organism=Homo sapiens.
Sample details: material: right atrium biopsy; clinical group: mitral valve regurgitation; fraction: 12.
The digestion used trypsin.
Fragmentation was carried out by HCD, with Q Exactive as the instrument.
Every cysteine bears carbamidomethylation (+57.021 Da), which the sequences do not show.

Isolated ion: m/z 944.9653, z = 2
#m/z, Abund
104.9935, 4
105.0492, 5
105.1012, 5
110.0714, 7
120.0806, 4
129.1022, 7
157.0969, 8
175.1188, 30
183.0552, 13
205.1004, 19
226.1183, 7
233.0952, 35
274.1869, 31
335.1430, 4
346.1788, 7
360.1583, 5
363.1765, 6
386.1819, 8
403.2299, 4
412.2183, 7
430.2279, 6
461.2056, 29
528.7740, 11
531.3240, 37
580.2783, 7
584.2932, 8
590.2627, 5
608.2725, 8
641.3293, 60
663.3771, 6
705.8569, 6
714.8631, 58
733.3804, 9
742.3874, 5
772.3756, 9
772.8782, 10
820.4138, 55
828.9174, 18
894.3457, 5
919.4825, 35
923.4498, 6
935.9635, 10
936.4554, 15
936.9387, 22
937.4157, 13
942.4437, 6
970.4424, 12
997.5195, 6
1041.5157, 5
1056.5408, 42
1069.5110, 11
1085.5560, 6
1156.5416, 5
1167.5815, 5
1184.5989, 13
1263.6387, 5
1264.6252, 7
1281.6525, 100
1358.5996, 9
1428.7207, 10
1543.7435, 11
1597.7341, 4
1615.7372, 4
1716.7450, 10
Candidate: TMLDFPQHVSSDKEVR
Reliability: 99%
Modifications: none
Chemical formula: C81H129N23O27S
Theoretical neutral mass: 1887.9149 Da
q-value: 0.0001
Organism: Homo sapiens
Order not fixed by the main ion series: T1-M2, S11-D12
Interpreted peaks: immonium H = 110.0714 | immonium F = 120.0806 | y1 = 175.1188 | a2 = 205.1004 | int PQ = 226.1183 | b2 = 233.0952 | y2 = 274.1869 | b3 = 346.1788 | int MLD = 360.1583 | int PQH = 363.1765 | y3 = 403.2299 | b4 = 461.2056 | y9++ = 528.7740 | y4 = 531.3240 | a5 = 580.2783 | y10-NH3++ = 584.2932 | b5-H2O = 590.2627 | b5 = 608.2725 | y11++ = 641.3293 | y12-H2O++ = 705.8569 | y12++ = 714.8631 | y6 = 733.3804 | y13++ = 772.3756 | y13++ 13C = 772.8782 | y7 = 820.4138 | y14++ = 828.9174 | y8 = 919.4825 | prec-H2O++ = 935.9635 | prec-NH3++ = 936.4554 | a8 = 942.4437 | b8 = 970.4424 | a9 = 1041.5157 | y9 = 1056.5408 | b9 = 1069.5110 | b10 = 1156.5416 | y10-NH3 = 1167.5815 | y10 = 1184.5989 | y11-H2O = 1263.6387 | y11-NH3 = 1264.6252 | y11 = 1281.6525 | b12 = 1358.5996 | y12 = 1428.7207 | y13 = 1543.7435 | b14-H2O = 1597.7341 | b14 = 1615.7372